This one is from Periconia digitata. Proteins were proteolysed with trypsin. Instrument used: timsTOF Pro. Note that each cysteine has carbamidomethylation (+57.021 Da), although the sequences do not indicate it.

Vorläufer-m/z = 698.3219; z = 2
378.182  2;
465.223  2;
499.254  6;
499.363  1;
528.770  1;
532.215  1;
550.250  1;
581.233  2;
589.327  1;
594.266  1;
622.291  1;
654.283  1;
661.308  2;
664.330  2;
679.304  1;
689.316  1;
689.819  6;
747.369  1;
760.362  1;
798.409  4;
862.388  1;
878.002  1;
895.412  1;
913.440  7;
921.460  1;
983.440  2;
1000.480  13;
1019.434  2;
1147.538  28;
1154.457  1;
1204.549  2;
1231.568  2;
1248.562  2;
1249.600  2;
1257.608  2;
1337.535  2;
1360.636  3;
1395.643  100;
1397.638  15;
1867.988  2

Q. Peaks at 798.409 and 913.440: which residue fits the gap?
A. The residue matching the gap of 115.031 is aspartate (D), residue mass 115.027.

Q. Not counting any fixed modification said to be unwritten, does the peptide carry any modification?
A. Nope.

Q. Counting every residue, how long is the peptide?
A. A total of 12 residues.

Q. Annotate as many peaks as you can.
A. 499.254 [y4], 798.409 [y7], 913.440 [y8], 1000.480 [y9], 1147.538 [y10], 1248.562 [y11], 895.412 [y8-H2O], 983.440 [y9-NH3], 1231.568 [y11-NH3], 378.182 [b3-H2O], 679.304 [b6-H2O], 689.316 [precursor-H2O²⁺], 689.819 [precursor-NH3²⁺]

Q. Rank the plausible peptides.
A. FTFSDVAEHNTK
ID confidence: 99%
Could also be: none found